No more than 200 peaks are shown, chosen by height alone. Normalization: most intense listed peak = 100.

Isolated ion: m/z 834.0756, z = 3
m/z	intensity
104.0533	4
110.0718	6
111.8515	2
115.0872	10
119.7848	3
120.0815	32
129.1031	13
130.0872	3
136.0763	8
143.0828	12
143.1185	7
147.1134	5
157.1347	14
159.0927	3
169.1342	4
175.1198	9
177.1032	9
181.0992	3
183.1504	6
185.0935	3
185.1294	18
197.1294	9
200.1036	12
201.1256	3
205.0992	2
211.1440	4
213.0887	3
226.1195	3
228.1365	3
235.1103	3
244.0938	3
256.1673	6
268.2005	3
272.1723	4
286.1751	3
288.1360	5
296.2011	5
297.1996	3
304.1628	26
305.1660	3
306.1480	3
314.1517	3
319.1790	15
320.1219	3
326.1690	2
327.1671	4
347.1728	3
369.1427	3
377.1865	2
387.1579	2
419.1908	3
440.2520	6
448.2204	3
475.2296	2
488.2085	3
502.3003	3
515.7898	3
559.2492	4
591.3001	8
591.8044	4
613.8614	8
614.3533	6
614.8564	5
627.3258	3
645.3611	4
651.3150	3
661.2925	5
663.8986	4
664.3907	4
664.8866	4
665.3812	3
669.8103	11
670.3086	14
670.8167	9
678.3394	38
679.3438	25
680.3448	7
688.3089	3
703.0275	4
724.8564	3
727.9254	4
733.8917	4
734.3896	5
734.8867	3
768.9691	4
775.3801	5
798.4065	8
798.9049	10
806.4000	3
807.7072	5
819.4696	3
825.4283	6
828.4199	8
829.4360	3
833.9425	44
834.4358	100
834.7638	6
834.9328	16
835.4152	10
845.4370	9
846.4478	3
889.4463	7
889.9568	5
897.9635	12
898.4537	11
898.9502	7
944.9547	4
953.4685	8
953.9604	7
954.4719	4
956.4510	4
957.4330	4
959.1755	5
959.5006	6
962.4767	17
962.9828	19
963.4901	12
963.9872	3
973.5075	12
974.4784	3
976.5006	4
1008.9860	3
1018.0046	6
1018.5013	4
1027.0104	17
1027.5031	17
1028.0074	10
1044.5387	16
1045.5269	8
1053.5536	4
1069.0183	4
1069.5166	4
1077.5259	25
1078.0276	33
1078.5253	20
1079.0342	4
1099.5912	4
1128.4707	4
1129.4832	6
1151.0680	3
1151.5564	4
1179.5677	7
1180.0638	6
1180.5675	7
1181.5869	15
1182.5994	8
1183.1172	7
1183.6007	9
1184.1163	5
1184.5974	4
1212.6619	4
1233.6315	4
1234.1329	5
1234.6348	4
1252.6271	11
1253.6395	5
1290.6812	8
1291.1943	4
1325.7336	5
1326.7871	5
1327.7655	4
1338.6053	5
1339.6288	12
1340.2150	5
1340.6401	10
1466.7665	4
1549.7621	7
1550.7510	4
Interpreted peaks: 175.1198 is y1, 304.1628 is y2, 419.1908 is y3, 645.3611 is y5, 845.4370 is y7, 973.5075 is y8, 1044.5387 is y9, 1181.5869 is y10, 591.3001 is y10++, 1252.6271 is y11, 1466.7665 is y13, 733.8917 is y13++, 798.4065 is y14++, 897.9635 is y16++, 962.4767 is y17++, 1027.0104 is y18++, 1077.5259 is y19++, 1151.0680 is y20++, 1179.5677 is y21++, 143.0828 is b2, 200.1036 is b3, 347.1728 is b4, 448.2204 is b5, 828.4199 is y7-NH3, 889.4463 is y16-NH3++, 953.4685 is y17-H2O++, 1018.0046 is y18-H2O++, 1069.0183 is y19-NH3++, 559.2492 is b6-H2O, 115.0872 is a2, 319.1790 is a4, 157.1347 is int LA-CO, 177.1032 is int GF-CO, 185.1294 is int LA, 205.0992 is int GF, 286.1751 is int TLA, 288.1360 is int GFT-H2O, 306.1480 is int GFT, 377.1865 is int AGFT, 110.0718 is immonium H, 120.0815 is immonium F, 305.1660 is y2 13C, 591.8044 is y10++ 13C, 734.3896 is y13++ 13C, 734.8867 is y13++ 13C2, 798.9049 is y14++ 13C, 846.4478 is y7 13C, 962.9828 is y17++ 13C, 963.4901 is y17++ 13C2, 963.9872 is y17++ 13C3, 1018.5013 is y18-H2O++ 13C, 1027.5031 is y18++ 13C, 1028.0074 is y18++ 13C2, 1069.5166 is y19-NH3++ 13C, 1078.0276 is y19++ 13C, 1078.5253 is y19++ 13C2, 1079.0342 is y19++ 13C3, 1180.0638 is y21++ 13C, 1180.5675 is y21++ 13C2, 1182.5994 is y10 13C, 1183.6007 is y10 13C2, 1184.5974 is y10 13C3, 1253.6395 is y11 13C
Putative IDs:
1) AAGFTEEQAETLAHAQAELIDER (high, 99%)
Formula: C106H166N30O40
Calculated mass: 2499.1878 Da
Precursor mass error: +6.9 ppm
Matched intensity: 45%
Bonds covered: 17 of 22
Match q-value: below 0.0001
Neutral mass: 2499.205 Da
Order not fixed by the main ion series: Q8-A9, T11-L12, A17-E18

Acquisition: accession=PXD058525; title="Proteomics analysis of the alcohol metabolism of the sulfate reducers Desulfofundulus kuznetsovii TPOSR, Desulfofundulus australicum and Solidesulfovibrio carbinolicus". Recorded for this sample: material: cells; genotype: wild type; treatment: electron donor: methanol; dose: 20 mM; medium: sulfate basal medium with cobalt and vitamin B12; time: mid-exponential phase. The protease used was trypsin. Mass spectrometer: Orbitrap Exploris 480. Fragmentation method: HCD.